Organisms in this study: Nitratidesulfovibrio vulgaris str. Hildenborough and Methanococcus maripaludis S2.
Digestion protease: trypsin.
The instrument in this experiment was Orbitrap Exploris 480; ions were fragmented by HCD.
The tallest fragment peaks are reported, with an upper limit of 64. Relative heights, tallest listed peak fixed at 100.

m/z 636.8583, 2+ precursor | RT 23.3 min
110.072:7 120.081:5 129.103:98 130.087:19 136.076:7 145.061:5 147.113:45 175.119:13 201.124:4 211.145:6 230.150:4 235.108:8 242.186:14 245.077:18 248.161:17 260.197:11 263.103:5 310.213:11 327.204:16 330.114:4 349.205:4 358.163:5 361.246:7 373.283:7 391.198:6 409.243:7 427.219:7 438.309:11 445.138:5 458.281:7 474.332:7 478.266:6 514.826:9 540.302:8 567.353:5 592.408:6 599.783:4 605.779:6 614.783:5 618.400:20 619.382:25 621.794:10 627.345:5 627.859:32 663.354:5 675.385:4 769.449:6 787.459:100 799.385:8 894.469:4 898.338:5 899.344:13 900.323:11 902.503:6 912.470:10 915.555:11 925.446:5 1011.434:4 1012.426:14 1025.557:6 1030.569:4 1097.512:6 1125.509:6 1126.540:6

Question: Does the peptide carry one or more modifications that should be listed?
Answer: None to report.

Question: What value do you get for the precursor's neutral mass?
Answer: Result 1271.702 Da; calc: (m/z − 1.00728) × 2.

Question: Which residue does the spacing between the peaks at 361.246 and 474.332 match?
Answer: The gap is 113.086, which matches leucine or isoleucine (L/I), residue mass 113.084.

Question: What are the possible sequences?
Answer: EDLKPTDILTK
Conf.: firm, 99%

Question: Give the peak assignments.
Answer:
y1	147.11
y2	248.16
y3	361.25
y4	474.33
y7	787.46
y8	915.56
y8(2+)	458.28
y9(2+)	514.83
b2	245.08
b3	358.16
b7	799.39
b8	912.47
b9	1025.56
y1-H2O	129.10
y1-NH3	130.09
y2-H2O	230.15
y7-H2O	769.45
int(LK)	242.19
int(KPT)	327.20
int(PTDI)	427.22
int(PTDIL)	540.30